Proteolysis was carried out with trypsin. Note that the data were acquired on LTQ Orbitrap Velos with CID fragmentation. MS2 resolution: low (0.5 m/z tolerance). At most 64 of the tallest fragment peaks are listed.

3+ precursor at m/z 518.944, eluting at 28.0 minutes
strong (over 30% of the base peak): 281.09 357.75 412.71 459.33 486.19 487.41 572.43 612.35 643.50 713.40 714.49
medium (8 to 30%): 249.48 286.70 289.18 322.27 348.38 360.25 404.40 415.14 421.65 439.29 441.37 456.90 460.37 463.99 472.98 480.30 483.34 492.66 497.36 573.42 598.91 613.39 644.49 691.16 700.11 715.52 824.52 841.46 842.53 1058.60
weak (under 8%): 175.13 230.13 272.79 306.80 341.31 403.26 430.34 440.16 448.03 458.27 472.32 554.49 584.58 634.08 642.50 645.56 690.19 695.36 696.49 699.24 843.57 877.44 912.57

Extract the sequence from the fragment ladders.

Precursor m/z = 518.944, charge = 3+, neutral mass = 1553.810 Da.

y series, reading in from the C-terminus, initial value water plus a proton (19.018):
y1 175.13: +156.11 = R
y2 289.18: +114.05 = N
y3 360.25: +71.07 = A
y4 497.36: +137.11 = H
y5 612.35: +114.99 = D
y6 713.40: +101.05 = T
y7 841.46: +128.06 = Q
y8 912.57: +71.11 = A
Between the last y ion and the whole peptide (MH+): 642.25 = residues not identified by this step

From the N-terminus, the b series, with one proton (1.007) as its origin:
b2 459.33: +458.32 = a gap that could be D + N, or Q + T, after taking off the terminal +229.16
b3 572.43: +113.10 = L/I
b4 643.50: +71.07 = A
b5 714.49: +70.99 = A
b6 842.53: +128.04 = Q
b8 1058.60: +216.07 = a gap that could be D + T, or E + S

Reading, N- to C-terminus: [gap 458.32]LAAQTDHANR (unresolved stretches are given as masses). L stands for leucine or isoleucine, which have the same mass.

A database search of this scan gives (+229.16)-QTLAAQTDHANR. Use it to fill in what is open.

458.32 Da is (+229.16)-QT, whose residues add up to 458.269.
Total: 1553.811 Da calculated, 1553.810 Da from the precursor.

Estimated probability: 99%
Annotation:
643.50 b4
714.49 b5
713.40 y6
572.43 b3
459.33 b2
281.09 y7+++
612.35 y5
360.25 y3
644.49 b4 M+1
249.48 y4++
483.34 y9-H2O++
691.16 b11++
715.52 b5 M+1
456.90 y8++
842.53 b6
492.66 y9++
289.18 y2
613.39 y5 M+1
573.42 b3 M+1
441.37 b2-H2O
841.46 y7
497.36 y4
1058.60 b8
460.37 b2 M+1
348.38 y6-H2O++
421.65 b6++ or y7++
480.30 y4-NH3
286.70 b3++
824.52 b6-H2O
843.57 b6 M+1
175.13 y1
634.08 b10++
695.36 y6-H2O
306.80 y5++
554.49 b3-H2O
472.32 b7++
912.57 y8